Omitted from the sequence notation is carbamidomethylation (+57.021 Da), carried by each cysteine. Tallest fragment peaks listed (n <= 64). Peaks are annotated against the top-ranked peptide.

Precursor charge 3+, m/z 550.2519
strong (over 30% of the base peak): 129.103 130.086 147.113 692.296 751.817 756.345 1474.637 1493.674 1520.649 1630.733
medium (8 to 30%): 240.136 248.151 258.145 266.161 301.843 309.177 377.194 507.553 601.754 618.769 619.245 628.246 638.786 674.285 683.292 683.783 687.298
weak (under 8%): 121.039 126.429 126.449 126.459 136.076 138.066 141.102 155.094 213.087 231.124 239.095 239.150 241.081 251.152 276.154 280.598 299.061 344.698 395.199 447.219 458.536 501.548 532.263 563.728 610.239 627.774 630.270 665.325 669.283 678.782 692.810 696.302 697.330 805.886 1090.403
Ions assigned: y1 +K = 147.113, y2 +E = 276.154, y4 +GN = 447.219, y11++ = 627.774, y12++ +E = 692.296, y13++ +K = 756.345, b2 +HK = 266.161, b3 +E = 395.199, b4 +H = 532.263, b11++ = 630.270, b12++ +N = 687.298, b13++ +E = 751.817, y1-H2O = 129.103, y1-NH3 = 130.086, y2-H2O = 258.145, y11-H2O++ = 618.769, y12-H2O++ = 683.292, y12-NH3++ = 683.783, y13-H2O = 1493.674, b2-H2O = 248.151, b3-H2O = 377.194, b12-NH3++ = 678.782, internal-HI = 251.152, Imm-Y = 136.076
Ranked matches:
- HKEHIAVYGEGNEK with a calcium ion in place of two protons (+37.947 Da) (unlocalised) (very likely, 90%)
Protein match: Glutamine synthetase (SMACR_09041, A0A8S8ZJC2) | Residues: 284-297 | Taxon: Sordaria macrospora | Measured neutral mass: 1647.734 Da

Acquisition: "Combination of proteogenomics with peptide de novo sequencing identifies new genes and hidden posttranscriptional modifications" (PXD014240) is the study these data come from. Organism of origin: Sordaria macrospora. Sample details: strain: R19027 (wild type); genotype: wild type; genome: PRJNA391581; material: mycelium; time: 7 days; medium: BMM liquid medium; method: trypsin digestion, pH 8. Protease for the digest: trypsin.